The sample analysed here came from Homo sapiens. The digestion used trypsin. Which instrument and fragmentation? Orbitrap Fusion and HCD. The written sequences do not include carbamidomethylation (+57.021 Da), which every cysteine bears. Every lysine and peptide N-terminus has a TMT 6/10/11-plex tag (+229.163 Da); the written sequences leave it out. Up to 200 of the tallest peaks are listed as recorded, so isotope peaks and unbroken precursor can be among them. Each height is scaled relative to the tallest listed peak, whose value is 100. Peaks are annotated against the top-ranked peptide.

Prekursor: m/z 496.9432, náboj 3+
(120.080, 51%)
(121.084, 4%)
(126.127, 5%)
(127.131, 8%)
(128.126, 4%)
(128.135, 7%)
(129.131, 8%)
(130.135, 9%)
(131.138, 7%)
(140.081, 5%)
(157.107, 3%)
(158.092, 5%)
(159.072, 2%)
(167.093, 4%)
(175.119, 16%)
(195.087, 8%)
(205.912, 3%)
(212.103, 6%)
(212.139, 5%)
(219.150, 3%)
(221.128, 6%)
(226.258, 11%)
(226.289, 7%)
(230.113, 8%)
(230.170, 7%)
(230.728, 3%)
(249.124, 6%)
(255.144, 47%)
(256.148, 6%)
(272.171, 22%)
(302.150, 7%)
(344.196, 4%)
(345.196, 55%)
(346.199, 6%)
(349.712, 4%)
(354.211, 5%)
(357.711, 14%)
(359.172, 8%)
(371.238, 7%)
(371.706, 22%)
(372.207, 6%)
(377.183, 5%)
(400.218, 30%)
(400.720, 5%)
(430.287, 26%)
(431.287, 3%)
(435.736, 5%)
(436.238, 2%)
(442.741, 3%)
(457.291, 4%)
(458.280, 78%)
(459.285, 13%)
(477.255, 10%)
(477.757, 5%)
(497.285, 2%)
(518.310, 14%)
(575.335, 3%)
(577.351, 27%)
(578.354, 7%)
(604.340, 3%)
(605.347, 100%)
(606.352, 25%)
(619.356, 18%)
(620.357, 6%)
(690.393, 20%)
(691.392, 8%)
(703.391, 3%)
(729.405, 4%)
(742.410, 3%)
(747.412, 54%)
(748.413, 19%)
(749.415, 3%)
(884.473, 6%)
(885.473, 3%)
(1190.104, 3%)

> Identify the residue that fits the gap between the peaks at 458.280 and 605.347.
Measured gap 147.067 versus residue mass 147.068: a match to phenylalanine (F).

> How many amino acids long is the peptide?
Residues: 11.

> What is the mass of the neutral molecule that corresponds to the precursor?
The value is 1487.808 Da, the product of (m/z − 1.00728) and 3.

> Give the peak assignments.
605.35 b3
458.28 b2
345.20 b1
747.41 y7
120.08 immonium F
255.14 y2-NH3
400.22 b5++
577.35 a3
430.29 a2
606.35 b3 iso1
272.17 y2
371.71 b4++
690.39 y6
748.41 y7 iso1
619.36 y5
175.12 y1
518.31 y4
459.29 b2 iso1
477.26 b7-H2O++
130.14 reporter ion
129.13 reporter ion
195.09 int. HG
230.11 int. GAT
127.13 reporter ion
691.39 y6 iso1
578.35 a3 iso1
131.14 reporter ion
128.14 reporter ion
230.17 cleaved tag
371.24 y3
346.20 b1 iso1
372.21 b4++ iso1
620.36 y5 iso1
884.47 y8
256.15 y2-NH3 iso1
249.12 int. TF
221.13 int. TF-CO
212.10 int. GAT-H2O
354.21 y3-NH3
400.72 b5++ iso1
477.76 b7-H2O++ iso1
158.09 y1-NH3
126.13 reporter ion
435.74 b6++
377.18 int. GATF
344.20 int. FVP
729.41 y7-H2O
121.08 immonium F iso1
167.09 int. HG-CO
128.13 reporter ion
431.29 a2 iso1
885.47 y8 iso1
742.41 b4
157.11 y1-H2O
442.74 y8++
749.42 y7 iso2
436.24 b6++ iso1

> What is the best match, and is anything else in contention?
DLFHGATFVPR - near certain

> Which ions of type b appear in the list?
b1, b2, b3, b4, b5 and b6.

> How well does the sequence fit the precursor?
The calculated m/z equals 496.9435; accordingly, the error equals -0.7 ppm.

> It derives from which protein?
Large ribosomal subunit protein mL38 (MRPL38, Q96DV4), residues 160 to 170.